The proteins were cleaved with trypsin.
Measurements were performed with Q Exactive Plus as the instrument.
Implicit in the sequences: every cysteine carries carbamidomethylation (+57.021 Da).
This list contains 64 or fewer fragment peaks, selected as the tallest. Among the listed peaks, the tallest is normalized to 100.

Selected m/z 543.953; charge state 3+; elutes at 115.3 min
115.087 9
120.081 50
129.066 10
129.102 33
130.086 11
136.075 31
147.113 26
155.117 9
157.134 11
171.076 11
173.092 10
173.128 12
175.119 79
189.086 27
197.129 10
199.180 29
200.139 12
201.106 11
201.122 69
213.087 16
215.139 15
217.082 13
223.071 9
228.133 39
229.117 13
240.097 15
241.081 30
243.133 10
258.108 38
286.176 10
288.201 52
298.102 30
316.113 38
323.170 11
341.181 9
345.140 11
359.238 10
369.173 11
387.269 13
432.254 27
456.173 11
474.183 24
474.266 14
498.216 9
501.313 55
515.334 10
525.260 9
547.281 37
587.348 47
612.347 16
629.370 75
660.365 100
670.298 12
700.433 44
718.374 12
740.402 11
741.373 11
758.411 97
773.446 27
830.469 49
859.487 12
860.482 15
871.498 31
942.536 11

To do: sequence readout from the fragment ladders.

The precursor sits at m/z 543.953 with charge 3+, so the neutral mass is 1628.837 Da.

y ladder from the C-terminus, baseline water + proton = 19.018:
y1 175.119: +156.101 = R
y2 288.201: +113.082 = L/I
y3 387.269: +99.068 = V
y4 501.313: +114.044 = N
y5 629.370: +128.057 = Q
y6 758.411: +129.041 = E
y7 871.498: +113.087 = L/I
y8 942.536: +71.038 = A
Final y -> MH+: 687.31 = an unread stretch

b ladder (N-terminus first), start = proton (1.007):
b2 217.082: +216.075 = a gap that could be D + T, or E + S
b3 345.140: +128.058 = Q
b4 474.183: +129.043 = E

The complement of y 942.536 lies 214.13 from b 474.183: a gap that could be L/I + T

So far the sequence reads <gap 216.075>QE<gap 214.13>ALEQNVLR, with masses in place of the unread parts. L is written for L/I.

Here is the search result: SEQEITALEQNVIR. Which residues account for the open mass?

SE weighs 216.075, for the gap of 216.075.
IT weighs 214.132, for the gap of 214.13.
Total: 1628.837 Da calculated, 1628.837 Da from the precursor.

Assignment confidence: very high
Ion assignments:
175.119 → y1
288.201 → y2
387.269 → y3
501.313 → y4
629.370 → y5
758.411 → y6
871.498 → y7
942.536 → y8
217.082 → b2
345.140 → b3
474.183 → b4
612.347 → y5-NH3
740.402 → y6-H2O
456.173 → b4-H2O
670.298 → b6-H2O
189.086 → a2
286.176 → internal-ITA